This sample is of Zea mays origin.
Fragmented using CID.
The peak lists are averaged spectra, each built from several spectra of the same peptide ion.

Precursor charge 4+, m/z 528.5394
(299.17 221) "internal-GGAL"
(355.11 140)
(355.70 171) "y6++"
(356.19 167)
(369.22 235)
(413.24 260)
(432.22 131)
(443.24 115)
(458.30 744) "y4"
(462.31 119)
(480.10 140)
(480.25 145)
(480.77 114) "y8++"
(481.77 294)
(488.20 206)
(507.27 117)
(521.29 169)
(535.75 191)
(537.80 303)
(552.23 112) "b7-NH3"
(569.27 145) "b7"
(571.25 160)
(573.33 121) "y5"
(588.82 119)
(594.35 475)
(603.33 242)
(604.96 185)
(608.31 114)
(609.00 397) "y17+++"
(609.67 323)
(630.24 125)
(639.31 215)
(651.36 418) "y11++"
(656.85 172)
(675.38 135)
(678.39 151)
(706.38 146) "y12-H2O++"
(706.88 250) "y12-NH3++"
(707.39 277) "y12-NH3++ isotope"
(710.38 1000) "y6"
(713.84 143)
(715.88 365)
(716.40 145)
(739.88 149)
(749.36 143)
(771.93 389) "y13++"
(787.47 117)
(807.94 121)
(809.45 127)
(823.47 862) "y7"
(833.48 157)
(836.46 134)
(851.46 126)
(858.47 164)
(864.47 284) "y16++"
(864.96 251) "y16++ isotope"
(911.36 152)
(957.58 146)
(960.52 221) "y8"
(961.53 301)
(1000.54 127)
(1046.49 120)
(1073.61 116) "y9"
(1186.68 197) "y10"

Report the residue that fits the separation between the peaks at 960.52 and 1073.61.
The residue matching the gap of 113.09 is leucine or isoleucine (L/I), residue mass 113.08.

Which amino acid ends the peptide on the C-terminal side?
R (arginine).

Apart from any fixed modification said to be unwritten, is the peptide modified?
Negative.

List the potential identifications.
1. SAQPGGALQDILHLHDVLAR	99%

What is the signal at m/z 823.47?
m/z 823.47 = y7; the last 7 residues (LHDVLAR), charge 1+.

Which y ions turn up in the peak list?
y4, y5, y6, y7, y8, y9, y10, y11, y13, y16 and y17.

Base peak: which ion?
m/z: 710.38 | Ion: y6 | Description: the last 6 residues (HDVLAR), charge 1+